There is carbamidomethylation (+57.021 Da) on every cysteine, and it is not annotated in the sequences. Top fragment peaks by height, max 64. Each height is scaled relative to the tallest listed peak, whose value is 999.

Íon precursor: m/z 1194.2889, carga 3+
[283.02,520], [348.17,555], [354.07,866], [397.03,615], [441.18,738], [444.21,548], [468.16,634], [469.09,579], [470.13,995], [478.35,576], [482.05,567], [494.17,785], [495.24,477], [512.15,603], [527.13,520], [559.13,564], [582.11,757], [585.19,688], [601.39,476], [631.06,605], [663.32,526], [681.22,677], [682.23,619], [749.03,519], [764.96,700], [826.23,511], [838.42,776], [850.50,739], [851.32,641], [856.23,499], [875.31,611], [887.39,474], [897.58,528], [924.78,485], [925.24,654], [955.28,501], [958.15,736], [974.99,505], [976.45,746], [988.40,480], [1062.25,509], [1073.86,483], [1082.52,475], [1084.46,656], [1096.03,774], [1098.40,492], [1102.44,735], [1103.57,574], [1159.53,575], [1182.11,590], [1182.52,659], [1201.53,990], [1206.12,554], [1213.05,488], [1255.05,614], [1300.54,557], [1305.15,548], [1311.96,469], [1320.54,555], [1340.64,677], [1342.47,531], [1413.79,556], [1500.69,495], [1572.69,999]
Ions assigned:
m/z 494.17: y4+
m/z 850.50: y8+
m/z 1102.44: y10+ +DH
m/z 1201.53: y11+ +V
m/z 1300.54: y12+ +V
m/z 1413.79: y13+ +L
m/z 1500.69: y14+ +S
m/z 585.19: b7+
m/z 1084.46: b23++
m/z 1103.57: y10+ isotope
Best hit: NGGADAVLIASNPLSTQDDVAASLVVDHGISVYAIK (confidence 0.90)
Modifications: none
Theoretical neutral mass: 3579.8421 Da
Precursor error: +0.8 ppm
Protein: Adenosylhomocysteinase (ahcY, Q111K6)
Location: 72-107
Organism: Trichodesmium erythraeum
Precursor neutral mass: 3579.845 Da

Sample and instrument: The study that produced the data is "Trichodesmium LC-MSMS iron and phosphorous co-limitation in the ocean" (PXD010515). The sample was obtained from Trichodesmium erythraeum IMS101. Sample conditions: strain: IMS101. Digestion: trypsin. Which instrument? Orbitrap Fusion. Fragments were measured at unit resolution, so match them within 0.5 m/z.